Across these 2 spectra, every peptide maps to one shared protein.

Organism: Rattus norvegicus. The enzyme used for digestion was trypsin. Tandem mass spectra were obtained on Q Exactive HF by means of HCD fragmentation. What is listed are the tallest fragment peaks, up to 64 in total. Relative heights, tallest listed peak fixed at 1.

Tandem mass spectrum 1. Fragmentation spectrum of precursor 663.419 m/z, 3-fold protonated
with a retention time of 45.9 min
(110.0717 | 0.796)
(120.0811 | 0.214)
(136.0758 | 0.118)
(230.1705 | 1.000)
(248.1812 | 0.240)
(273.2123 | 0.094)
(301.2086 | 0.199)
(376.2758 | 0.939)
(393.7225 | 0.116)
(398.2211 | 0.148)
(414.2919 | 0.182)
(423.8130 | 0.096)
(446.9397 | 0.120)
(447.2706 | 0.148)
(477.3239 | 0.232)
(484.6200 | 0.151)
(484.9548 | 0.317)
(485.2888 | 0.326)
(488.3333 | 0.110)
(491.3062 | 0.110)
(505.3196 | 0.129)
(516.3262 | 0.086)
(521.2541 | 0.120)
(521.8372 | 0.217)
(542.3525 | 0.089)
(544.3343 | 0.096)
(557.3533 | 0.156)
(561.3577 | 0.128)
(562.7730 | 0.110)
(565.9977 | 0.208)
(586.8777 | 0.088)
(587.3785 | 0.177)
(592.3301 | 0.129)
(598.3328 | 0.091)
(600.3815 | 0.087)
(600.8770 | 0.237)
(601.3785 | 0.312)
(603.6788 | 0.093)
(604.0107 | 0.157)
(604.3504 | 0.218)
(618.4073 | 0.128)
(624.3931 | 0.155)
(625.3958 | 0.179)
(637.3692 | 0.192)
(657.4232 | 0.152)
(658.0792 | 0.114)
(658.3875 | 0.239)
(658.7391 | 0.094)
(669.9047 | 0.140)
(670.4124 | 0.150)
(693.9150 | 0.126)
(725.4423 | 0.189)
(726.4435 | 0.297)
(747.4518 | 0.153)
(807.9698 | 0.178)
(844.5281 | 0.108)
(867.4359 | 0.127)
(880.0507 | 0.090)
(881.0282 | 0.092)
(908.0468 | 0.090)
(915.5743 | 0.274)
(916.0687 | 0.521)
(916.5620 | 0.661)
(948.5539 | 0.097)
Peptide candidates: {"(tmt)-ALQQTLEELK(tmt)K(tmt)": 0.99}
Explained peaks: 230.1705: whole tag, 376.2758: y1, 601.3785: y6-NH3++ isotope, 600.8770: y6-NH3++, 301.2086: b1, 414.2919: b2, 657.4232: precursor-H2O+++, 670.4124: b4, 488.3333: y4++, 844.5281: y10++, 423.8130: y3++, 544.3343: y5-NH3++, 273.2123: a1, 542.3525: b3

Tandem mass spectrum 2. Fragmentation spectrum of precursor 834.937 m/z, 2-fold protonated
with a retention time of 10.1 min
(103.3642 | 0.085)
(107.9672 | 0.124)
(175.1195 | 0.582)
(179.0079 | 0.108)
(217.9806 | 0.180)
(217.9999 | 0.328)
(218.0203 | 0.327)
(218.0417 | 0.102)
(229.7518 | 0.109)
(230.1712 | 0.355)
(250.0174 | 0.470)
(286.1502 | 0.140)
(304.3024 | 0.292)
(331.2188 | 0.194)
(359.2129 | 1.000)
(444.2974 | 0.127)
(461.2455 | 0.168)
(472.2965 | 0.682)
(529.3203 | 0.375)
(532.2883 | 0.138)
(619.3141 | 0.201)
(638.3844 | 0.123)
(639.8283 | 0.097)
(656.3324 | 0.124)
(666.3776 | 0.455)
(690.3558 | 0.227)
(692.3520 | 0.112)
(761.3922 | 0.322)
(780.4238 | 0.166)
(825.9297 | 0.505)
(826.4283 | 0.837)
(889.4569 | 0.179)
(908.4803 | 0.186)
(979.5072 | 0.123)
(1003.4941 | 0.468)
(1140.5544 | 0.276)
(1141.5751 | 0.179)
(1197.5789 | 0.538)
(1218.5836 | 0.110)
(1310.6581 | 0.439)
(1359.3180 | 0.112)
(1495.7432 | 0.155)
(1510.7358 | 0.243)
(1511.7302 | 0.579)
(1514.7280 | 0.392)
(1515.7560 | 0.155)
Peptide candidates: {"(tmt)-ELGHNQAASASAQR": 0.99}
Explained peaks: 359.2129: b1, 826.4283: precursor-NH3++, 472.2965: b2, 175.1195: y1, 1197.5789: y12, 825.9297: precursor-H2O++, 1003.4941: y10, 666.3776: b4, 1310.6581: y13, 529.3203: b3, 230.1712: whole tag, 761.3922: y8, 1140.5544: y11, 690.3558: y7, 619.3141: y6, 331.2188: a1, 908.4803: b6, 889.4569: y9, 461.2455: y4, 780.4238: b5, 286.1502: y2-NH3, 532.2883: y5, 444.2974: a2, 638.3844: a4, 979.5072: b7, 639.8283: b11-NH3++

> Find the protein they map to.
Nuclear mitotic apparatus protein 1 (Numa1, F1LW91).